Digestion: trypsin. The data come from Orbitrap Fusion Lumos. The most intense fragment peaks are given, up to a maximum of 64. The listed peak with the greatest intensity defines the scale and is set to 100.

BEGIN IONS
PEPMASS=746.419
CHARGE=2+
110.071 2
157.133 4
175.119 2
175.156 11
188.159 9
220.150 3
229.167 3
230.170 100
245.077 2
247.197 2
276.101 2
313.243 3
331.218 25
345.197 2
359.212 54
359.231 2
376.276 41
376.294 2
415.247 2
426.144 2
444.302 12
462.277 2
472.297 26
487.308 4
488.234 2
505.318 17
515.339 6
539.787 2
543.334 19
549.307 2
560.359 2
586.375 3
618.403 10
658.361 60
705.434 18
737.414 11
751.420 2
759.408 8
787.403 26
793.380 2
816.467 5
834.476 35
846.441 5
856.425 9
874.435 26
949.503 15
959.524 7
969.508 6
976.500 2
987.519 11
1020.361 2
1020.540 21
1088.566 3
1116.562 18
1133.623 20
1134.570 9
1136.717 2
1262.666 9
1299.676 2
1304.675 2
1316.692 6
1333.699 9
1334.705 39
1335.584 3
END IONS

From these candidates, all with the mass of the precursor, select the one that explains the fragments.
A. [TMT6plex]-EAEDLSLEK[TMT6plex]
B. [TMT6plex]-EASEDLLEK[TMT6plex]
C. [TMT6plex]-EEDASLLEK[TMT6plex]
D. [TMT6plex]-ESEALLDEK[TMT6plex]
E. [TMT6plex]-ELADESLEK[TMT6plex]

Pick E, [TMT6plex]-ELADESLEK[TMT6plex]. Compare the matched b and y ions: 10 for A, 8 for B, 8 for C, 7 for D and 16 for E.

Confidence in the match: very strong, 99%
Labelled peaks: 230.170 tag ion; 658.361 b4; 359.212 b1; 376.276 y1; 834.476 y5; 472.297 b2; 874.435 b6; 787.403 b5; 331.218 a1; 1020.540 y7; 1133.623 y8; 543.334 b3; 1116.562 b8; 705.434 y4; 505.318 y2; 949.503 y6; 444.302 a2; 737.414 p-H2O^2; 987.519 b7; 618.403 y3; 856.425 b6-H2O; 759.408 a5; 959.524 a7; 969.508 b7-H2O; 515.339 a3; 846.441 a6; 816.467 y5-H2O; 487.308 y2-H2O; 1088.566 a8; 245.077 internal DE